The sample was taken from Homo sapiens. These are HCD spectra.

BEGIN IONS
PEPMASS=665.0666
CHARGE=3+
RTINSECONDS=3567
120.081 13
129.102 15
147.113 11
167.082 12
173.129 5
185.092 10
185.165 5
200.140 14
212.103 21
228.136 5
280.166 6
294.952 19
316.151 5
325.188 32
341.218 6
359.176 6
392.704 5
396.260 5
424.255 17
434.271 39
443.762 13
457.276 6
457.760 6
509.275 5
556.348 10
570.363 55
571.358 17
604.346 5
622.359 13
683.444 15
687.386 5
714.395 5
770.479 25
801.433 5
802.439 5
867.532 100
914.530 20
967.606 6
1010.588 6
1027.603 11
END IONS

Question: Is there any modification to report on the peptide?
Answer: Yes, the peptide bears oxidation on M6.

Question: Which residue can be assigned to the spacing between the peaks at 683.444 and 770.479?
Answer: They sit 87.035 apart, and that matches serine (S) (residue mass 87.032).

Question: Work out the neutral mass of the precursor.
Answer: Subtract 1.00728 from the m/z and multiply the result by 3: 1992.178 Da.

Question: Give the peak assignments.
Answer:
m/z 129.10: y1-H2O
m/z 147.11: y1
m/z 167.08: int. PS-H2O
m/z 185.09: int. PS
m/z 200.14: int. AK
m/z 212.10: int. PN
m/z 228.14: int. QV
m/z 325.19: int. LPN
m/z 341.22: int. NLL
m/z 392.70: b7-NH3²⁺
m/z 424.26: b4-NH3
m/z 434.27: y8²⁺
m/z 457.76: b8²⁺
m/z 509.28: int. PSLPN
m/z 570.36: y5
m/z 622.36: int. PSLPNL
m/z 683.44: y6
m/z 687.39: b6
m/z 770.48: y7
m/z 801.43: b7
m/z 802.44: b7 13C
m/z 867.53: y8
m/z 914.53: b8
m/z 1010.59: b9-NH3
m/z 1027.60: b9

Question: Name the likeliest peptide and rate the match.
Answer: LAKQVM[Oxidation]NLLVPSLPNLVK
Chance of being right: 99%

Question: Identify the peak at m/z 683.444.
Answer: You are looking at y6 at m/z 683.444, which corresponds to the last 6 residues (LPNLVK), charge 1+.

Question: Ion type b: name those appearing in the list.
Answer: b6, b7, b8 and b9.